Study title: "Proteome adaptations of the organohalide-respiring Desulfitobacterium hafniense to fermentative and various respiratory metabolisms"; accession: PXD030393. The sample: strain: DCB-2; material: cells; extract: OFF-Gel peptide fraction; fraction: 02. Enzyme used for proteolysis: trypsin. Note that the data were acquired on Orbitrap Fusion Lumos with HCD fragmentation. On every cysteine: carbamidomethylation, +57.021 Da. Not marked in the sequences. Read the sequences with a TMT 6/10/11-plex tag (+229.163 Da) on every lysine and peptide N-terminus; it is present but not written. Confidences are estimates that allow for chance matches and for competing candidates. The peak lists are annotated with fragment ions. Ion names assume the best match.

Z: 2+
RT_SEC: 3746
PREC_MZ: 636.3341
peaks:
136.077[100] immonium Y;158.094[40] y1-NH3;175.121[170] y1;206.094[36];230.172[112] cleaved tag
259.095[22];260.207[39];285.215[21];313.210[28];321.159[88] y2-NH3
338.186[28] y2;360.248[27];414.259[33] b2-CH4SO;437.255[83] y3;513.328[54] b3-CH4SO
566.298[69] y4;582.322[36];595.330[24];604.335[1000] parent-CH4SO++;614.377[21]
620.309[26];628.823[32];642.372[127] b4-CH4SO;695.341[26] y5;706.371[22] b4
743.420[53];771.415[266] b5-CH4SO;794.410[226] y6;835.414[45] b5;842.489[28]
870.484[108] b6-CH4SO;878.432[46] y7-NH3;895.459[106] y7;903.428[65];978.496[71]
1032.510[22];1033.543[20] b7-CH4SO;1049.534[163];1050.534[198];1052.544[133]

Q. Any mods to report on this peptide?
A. Yes, as follows: oxidation on M1.

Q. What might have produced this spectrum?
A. M[Oxidation]TVEEVYR 99%

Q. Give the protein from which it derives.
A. Band 7 protein (Dhaf_3314, B8G2I2), residues 149 to 156.

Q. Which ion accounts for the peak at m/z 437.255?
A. What appears at m/z 437.255 is y3, namely the last 3 residues (VYR), charge 1+.

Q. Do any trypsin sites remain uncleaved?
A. None.

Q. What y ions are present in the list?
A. y1, y2, y3, y4, y5, y6 and y7.